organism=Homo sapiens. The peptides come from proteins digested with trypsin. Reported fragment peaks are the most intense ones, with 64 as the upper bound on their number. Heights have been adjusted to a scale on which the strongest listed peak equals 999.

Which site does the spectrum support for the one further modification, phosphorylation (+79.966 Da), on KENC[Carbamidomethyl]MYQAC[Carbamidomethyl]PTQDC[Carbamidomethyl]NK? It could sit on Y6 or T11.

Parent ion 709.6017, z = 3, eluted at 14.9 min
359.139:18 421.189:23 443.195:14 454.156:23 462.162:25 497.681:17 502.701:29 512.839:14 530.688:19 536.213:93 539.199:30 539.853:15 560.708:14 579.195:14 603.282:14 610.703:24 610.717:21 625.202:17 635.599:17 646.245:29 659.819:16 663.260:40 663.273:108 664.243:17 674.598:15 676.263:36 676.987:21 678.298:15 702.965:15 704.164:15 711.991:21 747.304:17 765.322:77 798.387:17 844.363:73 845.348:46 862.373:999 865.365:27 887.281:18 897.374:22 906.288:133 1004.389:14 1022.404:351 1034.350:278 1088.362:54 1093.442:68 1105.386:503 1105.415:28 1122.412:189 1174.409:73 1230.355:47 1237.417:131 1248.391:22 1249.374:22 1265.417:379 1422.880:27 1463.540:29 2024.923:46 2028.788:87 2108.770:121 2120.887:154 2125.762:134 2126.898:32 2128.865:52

ion(s): y7 at 862.373, b8 at 1105.386 and b9 at 1265.417 | fits: Y6 | does not fit: T11. The residue carrying it is Y6: KENC[Carbamidomethyl]MY[Phospho]QAC[Carbamidomethyl]PTQDC[Carbamidomethyl]NK.

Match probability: 99%
Peak identities: 421.189 [y3]; 536.213 [y4]; 765.322 [y6]; 862.373 [y7]; 1022.404 [y8]; 1093.442 [y9]; 663.260 [b5]; 906.288 [b6]; 1034.350 [b7]; 1105.386 [b8]; 1265.417 [b9]; 747.304 [y6-H2O]; 844.363 [y7-H2O]; 845.348 [y7-NH3]; 1004.389 [y8-H2O]; 502.701 [y8-H2O++]; 1088.362 [b8-NH3]; 1248.391 [b9-NH3]; 1237.417 [a9]; 359.139 [internal C[Carbamidomethyl]PT]